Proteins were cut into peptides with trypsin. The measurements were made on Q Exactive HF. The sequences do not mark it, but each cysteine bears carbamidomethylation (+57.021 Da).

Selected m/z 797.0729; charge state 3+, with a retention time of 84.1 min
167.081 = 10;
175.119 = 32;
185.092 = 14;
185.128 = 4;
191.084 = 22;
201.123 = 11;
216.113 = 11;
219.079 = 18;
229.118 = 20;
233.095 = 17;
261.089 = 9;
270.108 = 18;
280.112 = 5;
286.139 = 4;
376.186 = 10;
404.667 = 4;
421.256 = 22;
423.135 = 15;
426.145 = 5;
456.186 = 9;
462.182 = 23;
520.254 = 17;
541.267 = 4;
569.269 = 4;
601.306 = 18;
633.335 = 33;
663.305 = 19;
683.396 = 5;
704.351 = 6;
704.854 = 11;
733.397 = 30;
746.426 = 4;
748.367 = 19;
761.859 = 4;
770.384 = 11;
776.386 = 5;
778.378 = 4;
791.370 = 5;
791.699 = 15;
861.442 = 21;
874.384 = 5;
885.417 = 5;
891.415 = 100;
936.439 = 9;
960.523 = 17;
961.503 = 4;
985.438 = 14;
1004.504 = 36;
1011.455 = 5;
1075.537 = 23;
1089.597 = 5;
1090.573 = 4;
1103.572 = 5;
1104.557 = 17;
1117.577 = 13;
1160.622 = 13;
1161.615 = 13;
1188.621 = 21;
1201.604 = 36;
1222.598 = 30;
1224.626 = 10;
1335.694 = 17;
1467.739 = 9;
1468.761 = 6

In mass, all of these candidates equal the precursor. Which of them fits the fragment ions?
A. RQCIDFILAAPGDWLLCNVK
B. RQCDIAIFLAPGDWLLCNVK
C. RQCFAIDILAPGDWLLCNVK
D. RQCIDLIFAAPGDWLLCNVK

C

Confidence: probable, 90%
Marked peaks: 520.254 y4+, 633.335 y5+, 746.426 y6+, 1104.557 y9+, 1201.604 y10+, 601.306 y10++, 663.305 b5+, 776.386 b6+, 891.415 b7+, 1004.504 b8+, 1117.577 b9+, 1188.621 b10+, 874.384 b7-NH3+, 1160.622 a10+, 270.108 internal-PGD, 456.186 internal-PGDW, 569.269 internal-PGDWL